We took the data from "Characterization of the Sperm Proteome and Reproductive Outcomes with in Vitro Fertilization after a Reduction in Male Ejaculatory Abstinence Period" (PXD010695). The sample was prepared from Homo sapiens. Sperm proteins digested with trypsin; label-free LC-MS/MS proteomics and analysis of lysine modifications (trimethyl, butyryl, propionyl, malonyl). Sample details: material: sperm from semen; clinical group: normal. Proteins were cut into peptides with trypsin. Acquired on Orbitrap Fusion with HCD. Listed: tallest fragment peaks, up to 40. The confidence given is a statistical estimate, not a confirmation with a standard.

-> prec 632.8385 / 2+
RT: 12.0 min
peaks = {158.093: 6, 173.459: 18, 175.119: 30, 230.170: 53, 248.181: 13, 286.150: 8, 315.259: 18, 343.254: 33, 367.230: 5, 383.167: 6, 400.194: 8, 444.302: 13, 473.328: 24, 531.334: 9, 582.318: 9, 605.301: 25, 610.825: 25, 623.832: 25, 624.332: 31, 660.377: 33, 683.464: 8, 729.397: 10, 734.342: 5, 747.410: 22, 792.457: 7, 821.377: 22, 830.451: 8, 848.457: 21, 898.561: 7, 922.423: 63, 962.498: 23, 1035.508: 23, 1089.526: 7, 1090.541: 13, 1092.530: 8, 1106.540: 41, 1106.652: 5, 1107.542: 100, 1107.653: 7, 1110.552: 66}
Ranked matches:
- (+229.16)-LTSESTNQR 99%
Formula: C48[13C]4H90N15[15N]O20
Error: +0.2 ppm
Intensity explained: 54%
Bonds covered: 8 of 8
Stretches of unproven order: none
Fragment annotation: y1-NH3 158.093 | y1 175.119 | intact tag 230.170 | y2-NH3 286.150 | a1 315.259 | b1 343.254 | y3-NH3 400.194 | b2 444.302 | b3 531.334 | y5 605.301 | precursor-H2O^2 623.832 | precursor-H2O^2 M+1 624.332 | b4 660.377 | b5-H2O 729.397 | y6 734.342 | b5 747.410 | y7 821.377 | b6-H2O 830.451 | b6 848.457 | y8 922.423 | b7 962.498